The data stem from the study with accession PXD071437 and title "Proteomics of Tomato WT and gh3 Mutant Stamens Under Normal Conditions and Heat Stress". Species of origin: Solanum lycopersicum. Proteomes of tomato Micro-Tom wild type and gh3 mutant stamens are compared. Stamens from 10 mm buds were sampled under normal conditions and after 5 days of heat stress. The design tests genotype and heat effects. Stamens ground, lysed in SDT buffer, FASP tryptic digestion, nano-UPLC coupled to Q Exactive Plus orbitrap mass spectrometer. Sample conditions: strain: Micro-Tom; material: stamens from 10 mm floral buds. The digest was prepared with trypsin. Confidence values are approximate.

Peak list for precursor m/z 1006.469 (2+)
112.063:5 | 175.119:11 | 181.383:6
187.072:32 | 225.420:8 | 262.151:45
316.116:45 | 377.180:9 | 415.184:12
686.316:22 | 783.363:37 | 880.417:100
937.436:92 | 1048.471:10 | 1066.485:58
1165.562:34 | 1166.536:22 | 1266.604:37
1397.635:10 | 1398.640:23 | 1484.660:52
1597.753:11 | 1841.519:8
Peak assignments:
* 175.119 = y1
* 262.151 = y2
* 377.180 = y3
* 686.316 = y6
* 783.363 = y7
* 880.417 = y8
* 937.436 = y9
* 1066.485 = y10
* 1165.562 = y11
* 1266.604 = y12
* 1397.635 = y13
* 1484.660 = y14
* 1597.753 = y15
* 187.072 = b2
* 316.116 = b3
* 415.184 = b4
* 1048.471 = y10-H2O
Ranked matches:
#1 GEEVISMTVEGPPPPDDSR	99%
Molecular formula: C84H134N22O33S
Precursor neutral mass: 2010.923 Da